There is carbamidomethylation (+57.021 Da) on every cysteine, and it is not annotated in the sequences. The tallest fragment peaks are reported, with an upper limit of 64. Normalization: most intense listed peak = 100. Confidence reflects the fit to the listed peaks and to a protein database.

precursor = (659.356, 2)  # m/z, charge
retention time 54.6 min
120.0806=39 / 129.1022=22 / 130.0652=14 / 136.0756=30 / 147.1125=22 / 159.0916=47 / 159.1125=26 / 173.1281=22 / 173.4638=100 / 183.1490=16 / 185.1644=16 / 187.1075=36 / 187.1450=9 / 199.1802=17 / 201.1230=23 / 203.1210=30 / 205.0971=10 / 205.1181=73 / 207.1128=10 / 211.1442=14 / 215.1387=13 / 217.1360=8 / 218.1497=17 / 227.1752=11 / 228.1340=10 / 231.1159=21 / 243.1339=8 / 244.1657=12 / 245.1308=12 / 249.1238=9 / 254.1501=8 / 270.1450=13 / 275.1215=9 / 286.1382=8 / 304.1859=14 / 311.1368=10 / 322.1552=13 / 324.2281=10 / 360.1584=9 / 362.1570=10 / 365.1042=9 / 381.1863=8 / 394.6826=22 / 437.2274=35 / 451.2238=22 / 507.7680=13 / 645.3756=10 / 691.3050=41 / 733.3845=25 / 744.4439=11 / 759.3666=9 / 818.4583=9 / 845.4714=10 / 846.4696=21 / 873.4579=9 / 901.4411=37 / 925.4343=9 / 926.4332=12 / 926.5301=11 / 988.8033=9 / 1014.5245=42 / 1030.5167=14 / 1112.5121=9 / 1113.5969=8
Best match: FGDKENPLLVSV [near certain, 99%]
Modifications: none | Theoretical neutral mass: 1316.6976 Da | Explained intensity: 30% | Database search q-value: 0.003 | Observed mass: 1316.697 Da | Peptide ends: one end was not made by the enzyme | Order not shown by the fragments: F1-G2, D3-N6, S11-V12
Interpreted peaks:
120.0806=39 = imm. F / 129.1022=22 = none / 130.0652=14 = none / 136.0756=30 = none / 147.1125=22 = none / 159.0916=47 = none / 159.1125=26 = none / 173.1281=22 = none / 173.4638=100 = none / 183.1490=16 = none / 185.1644=16 = none / 187.1075=36 = y2-H2O / 187.1450=9 = none / 199.1802=17 = none / 201.1230=23 = none / 203.1210=30 = none / 205.0971=10 = b2 / 205.1181=73 = y2 / 207.1128=10 = none / 211.1442=14 = none / 215.1387=13 = none / 217.1360=8 = none / 218.1497=17 = none / 227.1752=11 = none / 228.1340=10 = none / 231.1159=21 = none / 243.1339=8 = none / 244.1657=12 = none / 245.1308=12 = none / 249.1238=9 = none / 254.1501=8 = none / 270.1450=13 = none / 275.1215=9 = none / 286.1382=8 = none / 304.1859=14 = y3 / 311.1368=10 = none / 322.1552=13 = none / 324.2281=10 = internal PLL / 360.1584=9 = none / 362.1570=10 = none / 365.1042=9 = none / 381.1863=8 = none / 394.6826=22 = b7++ / 437.2274=35 = none / 451.2238=22 = b8++ / 507.7680=13 = b9++ / 645.3756=10 = none / 691.3050=41 = b6 / 733.3845=25 = none / 744.4439=11 = none / 759.3666=9 = none / 818.4583=9 = none / 845.4714=10 = none / 846.4696=21 = none / 873.4579=9 = none / 901.4411=37 = b8 / 925.4343=9 = none / 926.4332=12 = none / 926.5301=11 = none / 988.8033=9 = none / 1014.5245=42 = b9 / 1030.5167=14 = none / 1112.5121=9 = none / 1113.5969=8 = b10

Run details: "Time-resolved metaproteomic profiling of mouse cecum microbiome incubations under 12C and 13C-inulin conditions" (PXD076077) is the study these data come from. Protein cleavage by trypsin. MS instrument: Orbitrap Fusion | fragmentation: HCD.